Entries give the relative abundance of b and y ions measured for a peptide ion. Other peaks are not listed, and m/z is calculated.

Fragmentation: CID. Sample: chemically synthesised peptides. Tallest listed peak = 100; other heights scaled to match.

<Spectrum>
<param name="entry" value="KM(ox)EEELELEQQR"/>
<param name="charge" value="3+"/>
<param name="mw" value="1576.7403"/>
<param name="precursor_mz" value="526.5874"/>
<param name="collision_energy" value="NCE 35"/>
<ms2>
<peak mz="152.092" height="1" ann="y2++"/>
<peak mz="175.119" height="5" ann="y1"/>
<peak mz="203.094" height="1" ann="b3++"/>
<peak mz="216.122" height="2" ann="y3++"/>
<peak mz="276.138" height="2" ann="b2"/>
<peak mz="280.643" height="4" ann="y4++"/>
<peak mz="303.178" height="19" ann="y2"/>
<peak mz="332.136" height="2" ann="b5++"/>
<peak mz="337.185" height="44" ann="y5++"/>
<peak mz="388.678" height="13" ann="b6++"/>
<peak mz="401.706" height="9" ann="y6++"/>
<peak mz="405.180" height="3" ann="b3"/>
<peak mz="431.236" height="56" ann="y3"/>
<peak mz="453.200" height="45" ann="b7++"/>
<peak mz="458.248" height="4" ann="y7++"/>
<peak mz="509.742" height="100" ann="b8++"/>
<peak mz="522.770" height="1" ann="y8++"/>
<peak mz="534.223" height="5" ann="b4"/>
<peak mz="560.279" height="74" ann="y4"/>
<peak mz="574.263" height="81" ann="b9++"/>
<peak mz="587.291" height="1" ann="y9++"/>
<peak mz="638.292" height="32" ann="b10++"/>
<peak mz="663.265" height="17" ann="b5"/>
<peak mz="673.363" height="38" ann="y5"/>
<peak mz="702.322" height="23" ann="b11++"/>
<peak mz="725.330" height="1" ann="y11++"/>
<peak mz="776.349" height="18" ann="b6"/>
<peak mz="802.405" height="8" ann="y6"/>
<peak mz="905.392" height="45" ann="b7"/>
<peak mz="915.489" height="1" ann="y7"/>
<peak mz="1018.476" height="7" ann="b8"/>
<peak mz="1147.519" height="2" ann="b9"/>
<peak mz="1275.577" height="1" ann="b10"/>
</ms2>
</Spectrum>

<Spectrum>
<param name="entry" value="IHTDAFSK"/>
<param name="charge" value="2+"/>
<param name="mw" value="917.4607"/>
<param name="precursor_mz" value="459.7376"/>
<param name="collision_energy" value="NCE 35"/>
<ms2>
<peak mz="147.113" height="1" ann="y1"/>
<peak mz="234.116" height="18" ann="b4++"/>
<peak mz="234.145" height="18" ann="y2"/>
<peak mz="251.150" height="47" ann="b2"/>
<peak mz="352.198" height="4" ann="b3"/>
<peak mz="381.213" height="2" ann="y3"/>
<peak mz="386.685" height="1" ann="b7++"/>
<peak mz="403.196" height="72" ann="y7++"/>
<peak mz="452.250" height="18" ann="y4"/>
<peak mz="467.225" height="3" ann="b4"/>
<peak mz="538.262" height="1" ann="b5"/>
<peak mz="567.277" height="6" ann="y5"/>
<peak mz="668.325" height="100" ann="y6"/>
<peak mz="685.330" height="4" ann="b6"/>
<peak mz="772.362" height="3" ann="b7"/>
<peak mz="805.384" height="2" ann="y7"/>
</ms2>
</Spectrum>

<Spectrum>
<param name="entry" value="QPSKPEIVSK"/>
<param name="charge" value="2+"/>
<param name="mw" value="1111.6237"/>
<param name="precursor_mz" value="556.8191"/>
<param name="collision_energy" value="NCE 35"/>
<ms2>
<peak mz="226.119" height="3" ann="b2"/>
<peak mz="234.145" height="13" ann="y2"/>
<peak mz="288.174" height="1" ann="y5++"/>
<peak mz="313.151" height="7" ann="b3"/>
<peak mz="333.213" height="8" ann="y3"/>
<peak mz="334.174" height="1" ann="b6++"/>
<peak mz="336.700" height="1" ann="y6++"/>
<peak mz="400.747" height="3" ann="y7++"/>
<peak mz="440.250" height="5" ann="b8++"/>
<peak mz="441.246" height="5" ann="b4"/>
<peak mz="444.263" height="15" ann="y8++"/>
<peak mz="446.297" height="14" ann="y4"/>
<peak mz="483.766" height="8" ann="b9++"/>
<peak mz="492.790" height="12" ann="y9++"/>
<peak mz="538.298" height="100" ann="b5"/>
<peak mz="575.340" height="4" ann="y5"/>
<peak mz="667.341" height="4" ann="b6"/>
<peak mz="672.393" height="33" ann="y6"/>
<peak mz="780.425" height="2" ann="b7"/>
<peak mz="800.488" height="4" ann="y7"/>
<peak mz="879.493" height="2" ann="b8"/>
<peak mz="887.520" height="11" ann="y8"/>
<peak mz="966.525" height="6" ann="b9"/>
<peak mz="984.572" height="1" ann="y9"/>
</ms2>
</Spectrum>

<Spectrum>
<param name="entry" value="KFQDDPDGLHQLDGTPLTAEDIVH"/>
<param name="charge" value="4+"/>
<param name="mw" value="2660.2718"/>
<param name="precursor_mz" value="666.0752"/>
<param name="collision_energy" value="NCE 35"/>
<ms2>
<peak mz="255.145" height="1" ann="y2"/>
<peak mz="276.171" height="1" ann="b2"/>
<peak mz="306.653" height="1" ann="y5++"/>
<peak mz="317.645" height="1" ann="b5++"/>
<peak mz="342.172" height="2" ann="y6++"/>
<peak mz="366.172" height="1" ann="b6++"/>
<peak mz="368.229" height="2" ann="y3"/>
<peak mz="392.695" height="8" ann="y7++"/>
<peak mz="404.229" height="1" ann="b3"/>
<peak mz="449.237" height="1" ann="y8++"/>
<peak mz="452.196" height="1" ann="b8++"/>
<peak mz="465.561" height="1" ann="b12+++"/>
<peak mz="483.256" height="9" ann="y4"/>
<peak mz="497.764" height="34" ann="y9++"/>
<peak mz="503.904" height="1" ann="b13+++"/>
<peak mz="519.256" height="4" ann="b4"/>
<peak mz="548.288" height="1" ann="y10++"/>
<peak mz="549.278" height="1" ann="y15+++"/>
<peak mz="556.594" height="4" ann="b15+++"/>
<peak mz="576.798" height="1" ann="y11++"/>
<peak mz="577.267" height="1" ann="b10++"/>
<peak mz="586.972" height="1" ann="y16+++"/>
<peak mz="588.944" height="8" ann="b16+++"/>
<peak mz="612.299" height="26" ann="y5"/>
<peak mz="626.639" height="10" ann="b17+++"/>
<peak mz="634.283" height="8" ann="b5"/>
<peak mz="634.312" height="8" ann="y12++"/>
<peak mz="641.297" height="3" ann="b11++"/>
<peak mz="644.322" height="4" ann="y18+++"/>
<peak mz="660.322" height="1" ann="b18+++"/>
<peak mz="676.673" height="1" ann="y19+++"/>
<peak mz="683.336" height="17" ann="y6"/>
<peak mz="684.001" height="17" ann="b19+++"/>
<peak mz="690.854" height="1" ann="y13++"/>
<peak mz="697.839" height="4" ann="b12++"/>
<peak mz="715.015" height="1" ann="y20+++"/>
<peak mz="727.015" height="6" ann="b20+++"/>
<peak mz="731.336" height="1" ann="b6"/>
<peak mz="753.357" height="1" ann="y21+++"/>
<peak mz="755.352" height="8" ann="b13++"/>
<peak mz="765.357" height="1" ann="b21+++"/>
<peak mz="784.384" height="28" ann="y7"/>
<peak mz="803.052" height="3" ann="b22+++"/>
<peak mz="823.413" height="1" ann="y15++"/>
<peak mz="834.387" height="100" ann="b15++"/>
<peak mz="846.363" height="5" ann="b7"/>
<peak mz="882.913" height="1" ann="b16++"/>
<peak mz="897.468" height="2" ann="y8"/>
<peak mz="903.384" height="1" ann="b8"/>
<peak mz="908.465" height="1" ann="y17++"/>
<peak mz="939.455" height="24" ann="b17++"/>
<peak mz="965.979" height="1" ann="y18++"/>
<peak mz="989.979" height="5" ann="b18++"/>
<peak mz="994.520" height="2" ann="y9"/>
<peak mz="1016.468" height="1" ann="b9"/>
<peak mz="1025.497" height="2" ann="b19++"/>
<peak mz="1147.532" height="1" ann="b21++"/>
<peak mz="1153.527" height="1" ann="b10"/>
<peak mz="1193.562" height="1" ann="y22++"/>
<peak mz="1380.701" height="1" ann="y13"/>
<peak mz="1394.670" height="1" ann="b12"/>
<peak mz="1509.697" height="1" ann="b13"/>
<peak mz="1645.818" height="1" ann="y15"/>
</ms2>
</Spectrum>

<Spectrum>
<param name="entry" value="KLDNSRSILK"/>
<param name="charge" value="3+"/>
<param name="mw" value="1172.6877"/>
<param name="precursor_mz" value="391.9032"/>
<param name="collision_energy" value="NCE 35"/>
<ms2>
<peak mz="147.113" height="7" ann="y1"/>
<peak mz="179.110" height="1" ann="b3++"/>
<peak mz="187.144" height="1" ann="y3++"/>
<peak mz="230.660" height="1" ann="y4++"/>
<peak mz="236.132" height="1" ann="b4++"/>
<peak mz="242.186" height="2" ann="b2"/>
<peak mz="260.197" height="2" ann="y2"/>
<peak mz="279.648" height="1" ann="b5++"/>
<peak mz="308.711" height="1" ann="y5++"/>
<peak mz="352.227" height="1" ann="y6++"/>
<peak mz="357.213" height="6" ann="b3"/>
<peak mz="373.281" height="5" ann="y3"/>
<peak mz="409.248" height="34" ann="y7++"/>
<peak mz="457.756" height="6" ann="b8++"/>
<peak mz="460.313" height="1" ann="y4"/>
<peak mz="466.762" height="32" ann="y8++"/>
<peak mz="471.256" height="1" ann="b4"/>
<peak mz="514.298" height="19" ann="b9++"/>
<peak mz="523.304" height="100" ann="y9++"/>
<peak mz="558.288" height="1" ann="b5"/>
<peak mz="616.414" height="1" ann="y5"/>
<peak mz="703.446" height="1" ann="y6"/>
<peak mz="714.389" height="1" ann="b6"/>
<peak mz="801.421" height="1" ann="b7"/>
<peak mz="817.489" height="1" ann="y7"/>
<peak mz="914.505" height="1" ann="b8"/>
<peak mz="932.516" height="1" ann="y8"/>
</ms2>
</Spectrum>

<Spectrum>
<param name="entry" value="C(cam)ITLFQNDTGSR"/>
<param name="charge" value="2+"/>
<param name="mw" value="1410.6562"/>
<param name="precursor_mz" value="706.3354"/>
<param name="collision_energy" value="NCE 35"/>
<ms2>
<peak mz="262.151" height="4" ann="y2"/>
<peak mz="274.122" height="20" ann="b2"/>
<peak mz="319.172" height="9" ann="y3"/>
<peak mz="325.149" height="1" ann="y6++"/>
<peak mz="375.170" height="22" ann="b3"/>
<peak mz="389.178" height="3" ann="y7++"/>
<peak mz="420.220" height="16" ann="y4"/>
<peak mz="462.712" height="4" ann="y8++"/>
<peak mz="488.254" height="12" ann="b4"/>
<peak mz="519.254" height="2" ann="y9++"/>
<peak mz="535.247" height="12" ann="y5"/>
<peak mz="569.778" height="7" ann="y10++"/>
<peak mz="626.320" height="5" ann="y11++"/>
<peak mz="635.322" height="20" ann="b5"/>
<peak mz="649.290" height="41" ann="y6"/>
<peak mz="763.381" height="11" ann="b6"/>
<peak mz="777.349" height="67" ann="y7"/>
<peak mz="877.424" height="5" ann="b7"/>
<peak mz="924.417" height="100" ann="y8"/>
<peak mz="992.451" height="11" ann="b8"/>
<peak mz="1037.501" height="34" ann="y9"/>
<peak mz="1093.498" height="7" ann="b9"/>
<peak mz="1138.549" height="71" ann="y10"/>
<peak mz="1150.520" height="5" ann="b10"/>
<peak mz="1237.552" height="3" ann="b11"/>
<peak mz="1251.633" height="1" ann="y11"/>
</ms2>
</Spectrum>

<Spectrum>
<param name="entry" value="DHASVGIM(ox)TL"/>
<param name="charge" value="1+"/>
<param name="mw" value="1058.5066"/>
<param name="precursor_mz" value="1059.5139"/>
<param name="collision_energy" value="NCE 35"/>
<ms2>
<peak mz="324.130" height="5" ann="b3"/>
<peak mz="380.185" height="11" ann="y3"/>
<peak mz="411.162" height="10" ann="b4"/>
<peak mz="493.269" height="5" ann="y4"/>
<peak mz="510.231" height="23" ann="b5"/>
<peak mz="550.291" height="4" ann="y5"/>
<peak mz="567.252" height="35" ann="b6"/>
<peak mz="649.359" height="23" ann="y6"/>
<peak mz="680.336" height="100" ann="b7"/>
<peak mz="736.391" height="30" ann="y7"/>
<peak mz="807.428" height="18" ann="y8"/>
<peak mz="827.372" height="58" ann="b8"/>
<peak mz="928.419" height="68" ann="b9"/>
<peak mz="944.487" height="19" ann="y9"/>
</ms2>
</Spectrum>